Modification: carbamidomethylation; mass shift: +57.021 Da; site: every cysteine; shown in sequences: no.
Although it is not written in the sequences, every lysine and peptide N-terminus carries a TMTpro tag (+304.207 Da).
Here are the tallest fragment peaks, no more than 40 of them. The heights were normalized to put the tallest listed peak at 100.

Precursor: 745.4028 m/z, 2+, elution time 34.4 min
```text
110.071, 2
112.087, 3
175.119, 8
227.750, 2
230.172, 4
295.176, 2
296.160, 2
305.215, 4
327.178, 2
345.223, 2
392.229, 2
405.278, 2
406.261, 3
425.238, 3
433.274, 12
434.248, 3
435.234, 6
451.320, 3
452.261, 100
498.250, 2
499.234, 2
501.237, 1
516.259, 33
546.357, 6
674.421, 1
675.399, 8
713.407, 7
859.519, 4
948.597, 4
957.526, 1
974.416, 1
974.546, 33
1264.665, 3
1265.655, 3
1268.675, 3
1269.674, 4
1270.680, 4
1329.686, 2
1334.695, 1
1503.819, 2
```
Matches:
  QIEALDPPM(ox)R (high, 99%)
Modified residues: oxidation on M9 | Chemical formula: C58[13C]7H109N15[15N]2O20S | Mass error: -1.4 ppm | Intensity explained: 77% | Backbone bonds with an ion: 6 of 9 | Measured neutral mass: 1488.791 Da | Order not fixed by the main ion series: A4-L5, P7-M9
Assignments: [(175.119, "y_1 +R"), (516.259, "y_4 +PPM(ox)"), (433.274, "b_1 +Q"), (546.357, "b_2 +I"), (675.399, "b_3 +E"), (859.519, "b_5 +AL"), (974.546, "b_6 +D"), (452.261, "y_4-64"), (498.250, "y_4-18"), (499.234, "y_4-17"), (957.526, "b_6-17"), (405.278, "a_1"), (713.407, "parent-64^2"), (112.087, "immonium R-17"), (305.215, "cleaved tag")]

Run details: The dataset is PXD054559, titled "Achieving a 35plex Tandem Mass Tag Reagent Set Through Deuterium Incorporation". Taxon: Homo sapiens. Sample details: material: cells. Peptides were produced with trypsin as the protease. Acquired with HCD fragmentation.